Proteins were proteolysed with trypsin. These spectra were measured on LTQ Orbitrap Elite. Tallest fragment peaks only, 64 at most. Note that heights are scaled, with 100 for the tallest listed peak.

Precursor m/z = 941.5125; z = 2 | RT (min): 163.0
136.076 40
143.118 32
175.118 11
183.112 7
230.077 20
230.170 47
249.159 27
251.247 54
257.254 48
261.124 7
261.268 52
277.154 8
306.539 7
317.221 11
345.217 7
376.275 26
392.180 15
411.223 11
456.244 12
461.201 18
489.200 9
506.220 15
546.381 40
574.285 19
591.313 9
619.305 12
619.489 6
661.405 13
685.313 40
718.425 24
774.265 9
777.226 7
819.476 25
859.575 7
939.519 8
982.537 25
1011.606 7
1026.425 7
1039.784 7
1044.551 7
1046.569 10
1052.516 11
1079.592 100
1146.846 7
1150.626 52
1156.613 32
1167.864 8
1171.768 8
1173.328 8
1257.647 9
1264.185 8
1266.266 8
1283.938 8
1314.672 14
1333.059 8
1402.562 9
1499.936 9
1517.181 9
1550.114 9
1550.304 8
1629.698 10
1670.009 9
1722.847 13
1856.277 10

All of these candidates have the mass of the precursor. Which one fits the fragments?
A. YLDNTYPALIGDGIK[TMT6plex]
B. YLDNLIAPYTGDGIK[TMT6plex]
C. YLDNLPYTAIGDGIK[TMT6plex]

Answer: B, YLDNLIAPYTGDGIK[TMT6plex]. The counts of b and y ions that match are 7 for A, 12 for B and 8 for C.

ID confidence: 0.99
Marked peaks: 136.08 is Y immonium, 230.08 is internal GDG, 230.17 is tag ion, 249.16 is a2, 277.15 is b2, 376.28 is y1, 392.18 is b3, 456.24 is internal LDNL, 489.20 is b4-NH3, 506.22 is b4, 546.38 is y3, 591.31 is a5, 619.31 is b5, 661.41 is y4, 718.43 is y5, 819.48 is y6, 982.54 is y7, 1079.59 is y8, 1150.63 is y9